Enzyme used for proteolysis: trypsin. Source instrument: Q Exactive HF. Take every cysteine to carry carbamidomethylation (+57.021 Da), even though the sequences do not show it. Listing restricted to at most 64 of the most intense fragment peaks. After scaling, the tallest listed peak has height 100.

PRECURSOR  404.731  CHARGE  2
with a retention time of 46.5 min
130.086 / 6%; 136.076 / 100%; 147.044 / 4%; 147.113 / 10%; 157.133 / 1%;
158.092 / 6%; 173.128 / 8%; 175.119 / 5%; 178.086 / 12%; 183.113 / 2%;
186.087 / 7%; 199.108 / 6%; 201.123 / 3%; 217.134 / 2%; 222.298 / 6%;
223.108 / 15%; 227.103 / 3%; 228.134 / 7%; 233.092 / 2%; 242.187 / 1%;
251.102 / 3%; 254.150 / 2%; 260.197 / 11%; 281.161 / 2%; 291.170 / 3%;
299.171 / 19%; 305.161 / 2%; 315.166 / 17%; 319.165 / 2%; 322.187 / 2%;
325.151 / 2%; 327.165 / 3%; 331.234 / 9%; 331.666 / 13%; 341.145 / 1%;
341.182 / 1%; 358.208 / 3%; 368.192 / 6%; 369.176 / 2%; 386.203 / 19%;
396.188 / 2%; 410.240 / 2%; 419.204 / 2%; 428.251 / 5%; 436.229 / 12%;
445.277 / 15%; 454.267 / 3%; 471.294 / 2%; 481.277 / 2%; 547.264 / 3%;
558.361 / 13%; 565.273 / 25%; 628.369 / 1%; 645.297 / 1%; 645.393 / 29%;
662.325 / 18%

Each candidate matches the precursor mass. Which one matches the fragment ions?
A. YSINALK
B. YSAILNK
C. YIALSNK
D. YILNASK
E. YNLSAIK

Answer: A, YSINALK.

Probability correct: 0.99
Assigned peaks:
* 130.086 = y1-NH3
* 136.076 = imm. Y
* 147.113 = y1
* 158.092 = internal NA-CO
* 173.128 = internal SI-CO
* 183.113 = internal SI-H2O
* 186.087 = internal NA
* 201.123 = internal SI
* 223.108 = a2
* 228.134 = internal IN
* 233.092 = b2-H2O
* 242.187 = y2-H2O
* 251.102 = b2
* 260.197 = y2
* 299.171 = internal INA
* 315.166 = internal SIN
* 331.234 = y3
* 386.203 = internal SINA
* 428.251 = y4-NH3
* 445.277 = y4
* 558.361 = y5
* 628.369 = y6-NH3
* 645.393 = y6